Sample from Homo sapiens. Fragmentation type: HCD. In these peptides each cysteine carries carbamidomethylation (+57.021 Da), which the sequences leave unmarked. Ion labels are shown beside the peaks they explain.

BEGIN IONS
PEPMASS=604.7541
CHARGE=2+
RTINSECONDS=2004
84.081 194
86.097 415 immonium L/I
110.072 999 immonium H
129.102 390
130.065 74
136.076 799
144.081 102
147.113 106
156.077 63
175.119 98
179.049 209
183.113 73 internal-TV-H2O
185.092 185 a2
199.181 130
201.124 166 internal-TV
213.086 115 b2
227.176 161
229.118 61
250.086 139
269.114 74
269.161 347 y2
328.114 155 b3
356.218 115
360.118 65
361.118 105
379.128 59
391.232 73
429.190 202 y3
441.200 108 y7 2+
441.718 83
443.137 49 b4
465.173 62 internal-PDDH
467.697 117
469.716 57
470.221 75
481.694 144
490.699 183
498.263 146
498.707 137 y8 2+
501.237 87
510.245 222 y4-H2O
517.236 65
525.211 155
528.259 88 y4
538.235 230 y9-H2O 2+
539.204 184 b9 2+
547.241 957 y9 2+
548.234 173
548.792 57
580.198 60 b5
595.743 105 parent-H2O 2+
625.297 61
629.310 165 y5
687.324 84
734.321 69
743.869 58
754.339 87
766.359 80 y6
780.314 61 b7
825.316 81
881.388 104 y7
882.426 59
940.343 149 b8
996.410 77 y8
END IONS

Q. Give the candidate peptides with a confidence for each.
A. DPDDHTVCHL - 99%

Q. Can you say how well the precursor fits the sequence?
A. Using the theoretical m/z of 604.7537, one obtains an error of +0.7 ppm.

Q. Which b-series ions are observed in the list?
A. b2, b3, b4, b5, b7, b8 and b9.

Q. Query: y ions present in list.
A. y2, y3, y4, y5, y6, y7, y8 and y9.

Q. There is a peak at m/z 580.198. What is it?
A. m/z 580.198 = b5; the first 5 residues (DPDDH), charge 1+.